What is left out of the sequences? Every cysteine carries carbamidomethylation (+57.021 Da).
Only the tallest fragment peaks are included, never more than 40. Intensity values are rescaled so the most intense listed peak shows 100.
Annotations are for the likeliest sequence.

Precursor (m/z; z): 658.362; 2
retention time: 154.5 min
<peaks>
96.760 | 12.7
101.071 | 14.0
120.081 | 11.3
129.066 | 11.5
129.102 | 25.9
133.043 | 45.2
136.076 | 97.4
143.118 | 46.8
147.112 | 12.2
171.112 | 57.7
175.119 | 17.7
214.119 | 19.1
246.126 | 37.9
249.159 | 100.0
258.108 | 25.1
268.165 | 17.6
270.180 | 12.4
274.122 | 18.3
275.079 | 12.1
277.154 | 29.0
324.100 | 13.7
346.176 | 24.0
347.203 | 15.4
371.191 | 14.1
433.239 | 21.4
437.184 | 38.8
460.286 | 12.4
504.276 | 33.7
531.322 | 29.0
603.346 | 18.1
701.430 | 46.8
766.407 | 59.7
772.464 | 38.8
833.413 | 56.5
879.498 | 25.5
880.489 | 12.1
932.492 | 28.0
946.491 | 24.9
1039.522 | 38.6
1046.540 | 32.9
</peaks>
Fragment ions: y1 175.119, y3 347.203, y4 460.286, y5 531.322, y7 701.430, y8 772.464, y9 932.492, y10 1046.540, b2 171.112, b3 270.180, a2 143.118, imm(C(cam)) 133.043
Assignment: AVVNCAGIAIATR, 99%
Mods: only the fixed ones
Bonds covered: 9 of 12
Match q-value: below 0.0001
Protein match: 3-hydroxyacyl-CoA dehydrogenase type-2 (TRIADDRAFT_22420, B3RSU4)
Residues: 83-95

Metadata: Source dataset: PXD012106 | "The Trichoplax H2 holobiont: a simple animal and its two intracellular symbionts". The sample derives from Trichoplax sp. H2. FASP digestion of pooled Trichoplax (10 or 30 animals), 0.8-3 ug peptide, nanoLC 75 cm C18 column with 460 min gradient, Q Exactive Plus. Sample details: material: whole animals. Enzyme: trypsin. MS2 fragmentation method: HCD.